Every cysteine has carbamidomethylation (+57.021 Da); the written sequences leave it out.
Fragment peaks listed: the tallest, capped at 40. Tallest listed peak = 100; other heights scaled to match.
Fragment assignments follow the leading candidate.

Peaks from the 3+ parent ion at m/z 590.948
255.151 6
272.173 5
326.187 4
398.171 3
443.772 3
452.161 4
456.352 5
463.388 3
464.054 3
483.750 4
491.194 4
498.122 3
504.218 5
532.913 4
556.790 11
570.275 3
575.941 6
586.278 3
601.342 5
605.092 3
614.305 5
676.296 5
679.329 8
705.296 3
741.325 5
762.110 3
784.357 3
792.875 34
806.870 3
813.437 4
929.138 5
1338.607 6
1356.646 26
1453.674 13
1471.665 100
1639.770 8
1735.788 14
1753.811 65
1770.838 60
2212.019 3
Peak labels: y(7) = 813.437, y(10)^2+ = 556.790, y(11)^2+ = 614.305, y(12) = 1356.646, y(13) = 1471.665, y(14)^2+ = 792.875, y(12)-18 = 1338.607, y(13)-18 = 1453.674, y(14)-17^2+ = 784.357, a(2) = 272.173, p = 1770.838
What it could be:
1. WLDEDNNANRPEAVK | 90%
Modified residues: none | Molecular formula: C75H115N23O27 | Calculated mass: 1769.8333 Da | Intensity explained: 58% | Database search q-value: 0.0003 | Measured neutral mass: 1769.822 Da | Order not shown by the fragments: N6-A8, N9-K15

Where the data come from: The peptides result from digestion with trypsin. The instrument used was timsTOF Pro.